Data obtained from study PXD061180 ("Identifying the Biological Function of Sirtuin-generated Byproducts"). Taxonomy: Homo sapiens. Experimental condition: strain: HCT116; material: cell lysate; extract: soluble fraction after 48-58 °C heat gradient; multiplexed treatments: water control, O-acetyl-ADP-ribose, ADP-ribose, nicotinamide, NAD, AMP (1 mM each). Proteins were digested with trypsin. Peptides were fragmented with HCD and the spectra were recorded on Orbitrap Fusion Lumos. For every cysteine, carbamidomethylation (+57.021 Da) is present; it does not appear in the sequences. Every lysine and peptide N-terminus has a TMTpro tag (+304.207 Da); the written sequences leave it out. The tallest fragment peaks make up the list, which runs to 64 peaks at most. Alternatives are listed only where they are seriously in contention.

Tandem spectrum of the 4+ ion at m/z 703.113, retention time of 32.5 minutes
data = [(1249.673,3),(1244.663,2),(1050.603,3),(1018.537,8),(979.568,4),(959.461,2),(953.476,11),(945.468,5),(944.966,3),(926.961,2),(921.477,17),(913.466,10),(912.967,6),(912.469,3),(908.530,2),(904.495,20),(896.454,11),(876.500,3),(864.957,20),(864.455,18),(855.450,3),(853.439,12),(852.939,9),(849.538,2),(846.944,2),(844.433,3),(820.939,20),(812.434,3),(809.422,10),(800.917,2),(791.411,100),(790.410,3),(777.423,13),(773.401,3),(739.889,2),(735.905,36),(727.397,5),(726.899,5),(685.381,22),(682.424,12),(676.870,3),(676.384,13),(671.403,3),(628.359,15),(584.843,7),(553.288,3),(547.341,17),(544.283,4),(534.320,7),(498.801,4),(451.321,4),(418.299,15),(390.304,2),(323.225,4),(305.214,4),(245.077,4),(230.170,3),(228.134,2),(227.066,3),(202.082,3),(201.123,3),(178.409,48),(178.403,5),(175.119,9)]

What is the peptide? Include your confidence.
- LEEDINSSM[Oxidation]TNSTAASRPPVTLR: confident, 99%

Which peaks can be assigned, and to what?
y1 175.119; y6 682.424; y9++ 498.801; y10++ 534.320; y11++ 584.843; y12++ 628.359; y13++ 685.381; y14++ 735.905; y15++ 809.422; y16++ 852.939; y17++ 896.454; y18++ 953.476; b1 418.299; b2 547.341; b3 676.384; b4 791.411; b5 904.495; b6 1018.537; y8-NH3 908.530; y9-NH3 979.568; y10-NH3 1050.603; y13-NH3++ 676.870; y14-H2O++ 726.899; y14-NH3++ 727.397; y15-CH4SO++ 777.423; y16-CH4SO++ 820.939; y16-NH3++ 844.433; y17-CH4SO++ 864.455; y18-CH4SO++ 921.477; y18-NH3++ 944.966; b4-H2O 773.401; a1 390.304; a5 876.500; internal VT 201.123; internal NS 202.082; internal ED-H2O 227.066; internal IN 228.134; internal ED 245.077; tag ion 305.214; y16++ 13C 853.439; y17-CH4SO++ 13C 864.957; y18-NH3++ 13C 945.468

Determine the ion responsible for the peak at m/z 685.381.
The m/z 685.381 peak is y13++, meaning the last 13 residues (NSTAASRPPVTLR), charge 2+.

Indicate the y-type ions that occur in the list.
y1, y6, y9, y10, y11, y12, y13, y14, y15, y16, y17 and y18.

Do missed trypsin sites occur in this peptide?
Missed sites: 0.